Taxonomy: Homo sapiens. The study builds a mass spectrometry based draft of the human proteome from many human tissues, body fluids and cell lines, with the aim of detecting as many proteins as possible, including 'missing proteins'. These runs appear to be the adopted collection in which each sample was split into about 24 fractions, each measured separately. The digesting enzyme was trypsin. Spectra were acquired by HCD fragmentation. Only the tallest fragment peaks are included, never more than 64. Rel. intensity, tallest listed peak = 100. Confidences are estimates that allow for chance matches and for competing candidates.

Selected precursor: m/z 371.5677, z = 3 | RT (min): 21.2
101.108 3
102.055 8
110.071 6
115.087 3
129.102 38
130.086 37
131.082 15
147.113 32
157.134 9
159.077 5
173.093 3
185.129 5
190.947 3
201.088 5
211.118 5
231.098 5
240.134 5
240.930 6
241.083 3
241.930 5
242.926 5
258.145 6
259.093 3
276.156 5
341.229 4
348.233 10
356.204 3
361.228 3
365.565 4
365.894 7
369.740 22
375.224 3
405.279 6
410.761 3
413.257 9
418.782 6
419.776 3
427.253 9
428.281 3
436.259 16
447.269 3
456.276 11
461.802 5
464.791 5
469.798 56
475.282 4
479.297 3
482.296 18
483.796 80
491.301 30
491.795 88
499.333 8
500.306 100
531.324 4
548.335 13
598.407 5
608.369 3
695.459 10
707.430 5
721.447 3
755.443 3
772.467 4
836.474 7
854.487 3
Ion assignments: 101.11: imm. K; 102.06: imm. E; 129.10: y1-H2O+; 130.09: y1-NH3+; 147.11: y1+; 157.13: a2+; 185.13: b2+; 258.15: y2-H2O+; 276.16: y2+; 341.23: b3+; 356.20: internal-ARQ; 361.23: b6-NH3++; 365.57: prec-H2O+++; 365.89: prec-NH3+++; 369.74: b6++; 375.22: y3+; 410.76: b7-NH3++; 456.28: y7-NH3++; 464.79: y7++; 475.28: b8-NH3++; 483.80: b8++; 491.30: y8-H2O++; 491.80: y8-NH3++; 500.31: y8++; 531.32: y4+; 721.45: b6-NH3+; 755.44: y6-NH3+; 772.47: y6+
Top hit: IARQLRVEK
Probability: 0.99
Modifications: none | Formula: C48H89N17O13 | Backbone bonds with an ion: 7 of 8 | From protein: Intraflagellar transport protein 81 homolog (IFT81, Q8WYA0) | Protein positions: 208-216 | Organism: Homo sapiens | Precursor neutral mass: 1111.681 Da | Residues the ladder does not order: Q4-L5